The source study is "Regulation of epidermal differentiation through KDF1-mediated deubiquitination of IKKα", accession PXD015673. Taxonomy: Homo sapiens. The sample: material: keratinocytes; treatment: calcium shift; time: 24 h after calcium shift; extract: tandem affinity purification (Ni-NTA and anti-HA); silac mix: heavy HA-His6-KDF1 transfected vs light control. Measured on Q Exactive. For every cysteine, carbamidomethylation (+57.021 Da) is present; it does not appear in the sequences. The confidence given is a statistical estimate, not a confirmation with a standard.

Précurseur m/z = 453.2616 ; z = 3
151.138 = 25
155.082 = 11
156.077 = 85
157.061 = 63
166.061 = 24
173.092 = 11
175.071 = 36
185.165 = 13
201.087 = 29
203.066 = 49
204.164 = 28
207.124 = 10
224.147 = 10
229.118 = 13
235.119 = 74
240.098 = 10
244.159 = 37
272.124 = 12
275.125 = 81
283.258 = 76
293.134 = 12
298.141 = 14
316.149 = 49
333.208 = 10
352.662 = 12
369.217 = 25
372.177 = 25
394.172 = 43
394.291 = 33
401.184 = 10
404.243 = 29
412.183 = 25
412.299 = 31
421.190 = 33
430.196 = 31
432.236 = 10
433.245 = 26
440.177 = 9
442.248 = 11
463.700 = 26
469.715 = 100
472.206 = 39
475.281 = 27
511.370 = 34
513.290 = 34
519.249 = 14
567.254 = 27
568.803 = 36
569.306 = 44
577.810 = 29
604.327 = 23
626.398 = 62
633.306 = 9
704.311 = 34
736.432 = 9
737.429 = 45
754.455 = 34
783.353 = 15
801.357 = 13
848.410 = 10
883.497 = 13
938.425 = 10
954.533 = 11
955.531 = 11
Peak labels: 151.138 [y1], 283.258 [y2], 412.299 [y3], 511.370 [y4], 626.398 [y5], 754.455 [y6], 883.497 [y7], 442.248 [y7^2+], 954.533 [y8], 513.290 [y9^2+], 577.810 [y10^2+], 204.164 [b2], 333.208 [b3], 404.243 [b4], 475.281 [b5], 604.327 [b6], 394.291 [y3-18], 737.429 [y6-17], 369.217 [y6-17^2+], 433.245 [y7-18^2+], 568.803 [y10-18^2+], 272.124 [int. EAA], 472.206 [int. EQDV], 569.306 [y10-18^2+ isotope], 955.531 [y8 isotope]
Call: AK[Label:2H(4)]EAAEQDVEK[Label:2H(4)]K[Label:2H(4)] - 0.99
Modified residues: a SILAC label on K2, a SILAC label on K11 and a SILAC label on K12
Formula: C56H84[2H]12N16O22
Calculated monoisotopic mass: 1356.7638 Da
Bond coverage: 10 of 11
Taxon: Homo sapiens
Residues whose order the peaks leave open: A1-K2